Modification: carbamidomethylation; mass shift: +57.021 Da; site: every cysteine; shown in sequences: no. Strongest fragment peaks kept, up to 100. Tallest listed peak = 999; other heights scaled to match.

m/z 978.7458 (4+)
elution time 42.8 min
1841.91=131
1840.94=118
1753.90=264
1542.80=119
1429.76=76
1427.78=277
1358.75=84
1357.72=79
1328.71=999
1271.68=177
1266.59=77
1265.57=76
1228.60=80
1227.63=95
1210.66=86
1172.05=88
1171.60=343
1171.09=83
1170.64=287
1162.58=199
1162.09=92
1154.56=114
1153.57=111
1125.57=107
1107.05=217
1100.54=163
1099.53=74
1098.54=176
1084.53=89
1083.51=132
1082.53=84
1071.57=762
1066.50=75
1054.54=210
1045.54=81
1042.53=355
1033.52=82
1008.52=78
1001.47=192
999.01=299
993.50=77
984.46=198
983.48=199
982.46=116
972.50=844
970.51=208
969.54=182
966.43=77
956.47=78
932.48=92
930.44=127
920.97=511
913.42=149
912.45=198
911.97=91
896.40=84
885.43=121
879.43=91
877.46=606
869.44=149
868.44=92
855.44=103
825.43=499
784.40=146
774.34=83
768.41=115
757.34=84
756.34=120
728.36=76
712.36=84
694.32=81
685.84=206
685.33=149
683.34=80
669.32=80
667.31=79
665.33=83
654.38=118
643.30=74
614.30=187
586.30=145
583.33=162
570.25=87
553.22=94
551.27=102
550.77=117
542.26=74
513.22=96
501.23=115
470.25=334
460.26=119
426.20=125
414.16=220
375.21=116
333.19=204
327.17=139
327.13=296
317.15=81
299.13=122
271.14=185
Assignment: NTTPTQM(+15.99)GVAVAQAALQESGVSPNDVGTVVFGNAIHSAR as its M+1 isotope (very likely)
Modified residues: oxidation on M7
Elemental formula: C165H268N50O58S
Cleavages seen: 24 of 38
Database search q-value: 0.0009
From protein: Acetyl-CoA C-acetyltransferase (M513_10372, A0A085NEL3)
Order not fixed by the main ion series: N1-T3, P4-Q6, M7-V11, A12-A15, P23-N24, S37-R39
Fragment ions:
ion	m/z
y3	333.19
y4	470.25
y5	583.33
y6	654.38
y7	768.41
y8	825.43
y9	972.50
y10	1071.57
y11	1170.64
y12	1271.68
y13	1328.71
y14	1427.78
y15	1542.80
y17	1753.90
y17^2+	877.46
y18	1840.94
y18^2+	920.97
y19^2+	970.51
y20^2+	999.01
y21^2+	1042.53
y22^2+	1107.05
y23^2+	1171.09
y24^2+	1227.63
y28^3+	932.48
b3	317.15
b6	643.30
y10-NH3	1054.54
y17-H2O^2+	868.44
y18-H2O^2+	911.97
y18-NH3^2+	912.45
y21-H2O^2+	1033.52
y23-H2O^2+	1162.09
y23-NH3^2+	1162.58
b3-H2O	299.13
internal-AQA	271.14
internal-PND	327.13
internal-PTQ	327.17
internal-SPND	414.16
internal-PNDV	426.20

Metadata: This one is from Trichuris suis. The enzyme used for digestion was trypsin. Measured on Q Exactive.